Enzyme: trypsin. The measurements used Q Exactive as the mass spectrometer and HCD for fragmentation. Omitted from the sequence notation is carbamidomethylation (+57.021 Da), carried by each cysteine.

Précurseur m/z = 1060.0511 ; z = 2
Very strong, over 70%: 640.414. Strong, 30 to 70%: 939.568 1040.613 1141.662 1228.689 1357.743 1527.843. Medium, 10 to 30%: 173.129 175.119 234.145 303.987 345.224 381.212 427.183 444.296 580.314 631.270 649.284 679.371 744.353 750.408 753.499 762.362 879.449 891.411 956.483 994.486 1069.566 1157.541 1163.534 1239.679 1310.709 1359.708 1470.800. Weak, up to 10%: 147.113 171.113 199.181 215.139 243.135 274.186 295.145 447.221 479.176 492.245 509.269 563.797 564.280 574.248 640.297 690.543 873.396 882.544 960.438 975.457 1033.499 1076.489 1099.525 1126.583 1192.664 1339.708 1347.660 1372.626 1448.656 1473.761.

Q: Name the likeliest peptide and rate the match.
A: ELSDFGLESTTGEIPVVAVR
Posterior probability: 99%

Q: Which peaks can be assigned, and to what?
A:
int(GL)	171.113
y1	175.119
a2	215.139
b2	243.135
y2	274.186
y3	345.224
b4-H2O	427.183
y4	444.296
int(FGLE)	447.221
b5-H2O	574.248
b6-H2O	631.270
y6	640.414
b6	649.284
y13(2+)	679.371
b7-H2O	744.353
y7	753.499
b7	762.362
b8-H2O	873.396
y8	882.544
b8	891.411
y9	939.568
b9-H2O	960.438
y10	1040.613
y11	1141.662
y12	1228.689
y13-H2O	1339.708
y13	1357.743
y14	1470.800
y15	1527.843